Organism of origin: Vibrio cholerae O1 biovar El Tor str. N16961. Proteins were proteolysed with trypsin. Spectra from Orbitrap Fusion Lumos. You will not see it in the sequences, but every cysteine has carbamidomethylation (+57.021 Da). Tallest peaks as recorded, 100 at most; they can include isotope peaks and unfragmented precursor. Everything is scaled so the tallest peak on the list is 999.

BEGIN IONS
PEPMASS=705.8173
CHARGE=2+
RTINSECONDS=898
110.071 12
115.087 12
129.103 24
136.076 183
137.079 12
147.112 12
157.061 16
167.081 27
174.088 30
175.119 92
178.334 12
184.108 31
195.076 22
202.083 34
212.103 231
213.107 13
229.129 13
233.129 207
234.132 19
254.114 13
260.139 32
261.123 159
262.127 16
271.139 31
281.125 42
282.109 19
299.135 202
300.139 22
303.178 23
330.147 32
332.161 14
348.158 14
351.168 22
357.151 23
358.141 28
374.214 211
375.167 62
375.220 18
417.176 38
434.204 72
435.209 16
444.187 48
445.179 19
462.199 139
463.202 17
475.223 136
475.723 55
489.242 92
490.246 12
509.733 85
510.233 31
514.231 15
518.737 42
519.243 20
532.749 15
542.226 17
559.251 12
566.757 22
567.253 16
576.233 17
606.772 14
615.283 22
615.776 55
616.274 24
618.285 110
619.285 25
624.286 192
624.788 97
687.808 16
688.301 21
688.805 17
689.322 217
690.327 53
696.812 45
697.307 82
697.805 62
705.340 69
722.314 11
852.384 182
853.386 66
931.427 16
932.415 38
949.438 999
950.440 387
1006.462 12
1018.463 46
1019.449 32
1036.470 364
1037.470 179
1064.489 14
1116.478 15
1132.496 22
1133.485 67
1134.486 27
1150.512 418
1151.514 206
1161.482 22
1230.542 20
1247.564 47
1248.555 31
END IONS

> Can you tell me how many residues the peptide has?
A total of 12 residues.

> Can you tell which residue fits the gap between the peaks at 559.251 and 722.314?
Observed difference: 163.063. Matching residue: tyrosine (Y). Residue mass: 163.063.

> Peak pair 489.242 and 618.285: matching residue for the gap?
Observed difference: 129.043. Matching residue: glutamate (E). Residue mass: 129.043.

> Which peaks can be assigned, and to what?
  136.076 immonium Y
  137.079 immonium Y iso1
  174.088 int. NS-CO
  175.119 y1
  184.108 int. PN-CO
  202.083 int. NS
  212.103 int. PN
  213.107 int. PN iso1
  233.129 a2
  234.132 a2 iso1
  261.123 b2
  262.127 b2 iso1
  281.125 int. PNS-H2O
  299.135 int. PNS
  300.139 int. PNS iso1
  303.178 y2
  330.147 int. SPY-H2O
  332.161 int. PYA
  348.158 int. SPY
  358.141 b3-NH3
  374.214 y3
  375.167 b3
  375.220 y3 iso1
  434.204 a4
  435.209 a4 iso1
  444.187 b4-H2O
  462.199 b4
  463.202 b4 iso1
  475.223 y8++
  475.723 y8++ iso1
  489.242 y4
  490.246 y4 iso1
  509.733 y9-H2O++
  510.233 y9-H2O++ iso1
  518.737 y9++
  519.243 y9++ iso1
  542.226 b5-NH3
  559.251 b5
  566.757 y10-H2O++
  567.253 y10-H2O++ iso1
  576.233 int. PYAED
  615.283 y11-H2O++
  615.776 y11-NH3++
  616.274 y11-NH3++ iso1
  618.285 y5
  619.285 y5 iso1
  624.286 y11++
  624.788 y11++ iso1
  689.322 y6
  690.327 y6 iso1
  696.812 prec-H2O++
  697.307 prec-NH3++
  697.805 prec-NH3++ iso1
  722.314 b6
  852.384 y7
  853.386 y7 iso1
  931.427 y8-H2O
  932.415 y8-NH3
  949.438 y8
  950.440 y8 iso1
  1018.463 y9-H2O
  1019.449 y9-NH3
  1036.470 y9
  1037.470 y9 iso1
  1132.496 y10-H2O
  1133.485 y10-NH3
  1134.486 y10-NH3 iso1
  1150.512 y10
  1151.514 y10 iso1
  1230.542 y11-NH3
  1247.564 y11

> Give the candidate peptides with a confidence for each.
YPNSPYAEDAQR (prob. 99%)

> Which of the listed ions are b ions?
b2, b3, b4, b5 and b6.

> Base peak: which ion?
m/z 949.438 is identified as y8, representing the last 8 residues (PYAEDAQR), charge 1+.

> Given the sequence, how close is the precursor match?
A theoretical m/z of 705.8179 puts the error at -0.8 ppm.